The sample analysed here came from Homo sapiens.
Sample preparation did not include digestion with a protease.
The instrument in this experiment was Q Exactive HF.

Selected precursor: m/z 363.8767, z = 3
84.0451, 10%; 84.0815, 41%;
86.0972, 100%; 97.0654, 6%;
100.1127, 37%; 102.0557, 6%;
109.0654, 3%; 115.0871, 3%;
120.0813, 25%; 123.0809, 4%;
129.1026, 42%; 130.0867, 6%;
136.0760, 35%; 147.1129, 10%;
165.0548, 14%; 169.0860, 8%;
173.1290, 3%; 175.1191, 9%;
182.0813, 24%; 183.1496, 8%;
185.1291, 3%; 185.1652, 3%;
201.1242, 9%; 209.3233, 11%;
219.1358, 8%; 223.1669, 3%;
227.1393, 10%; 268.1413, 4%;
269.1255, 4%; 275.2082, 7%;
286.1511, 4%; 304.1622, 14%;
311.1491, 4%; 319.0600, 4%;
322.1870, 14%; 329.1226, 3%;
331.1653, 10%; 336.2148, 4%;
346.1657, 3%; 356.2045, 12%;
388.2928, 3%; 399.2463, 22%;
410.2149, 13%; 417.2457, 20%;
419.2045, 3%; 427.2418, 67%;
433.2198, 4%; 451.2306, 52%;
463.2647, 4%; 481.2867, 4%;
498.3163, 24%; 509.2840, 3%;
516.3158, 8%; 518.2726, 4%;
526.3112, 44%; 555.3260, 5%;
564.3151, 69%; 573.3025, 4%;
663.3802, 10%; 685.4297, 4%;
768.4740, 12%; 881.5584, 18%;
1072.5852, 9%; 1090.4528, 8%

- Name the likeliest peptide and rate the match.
  #1 QRAAVIERF: 0.99

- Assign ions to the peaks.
  84.0451: immonium E-H2O
86.0972: immonium L/I
102.0557: immonium E
120.0813: immonium F
268.1413: b2-NH3
286.1511: int ER
322.1870: y2
356.2045: b3
399.2463: a4
410.2149: b4-NH3
427.2418: b4
433.2198: y3-H2O
451.2306: y3
481.2867: y8++
498.3163: a5
509.2840: b5-NH3
526.3112: b5
564.3151: y4
663.3802: y5

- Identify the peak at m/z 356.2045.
  m/z 356.2045 is due to b3, that is, the first 3 residues (QRA), charge 1+.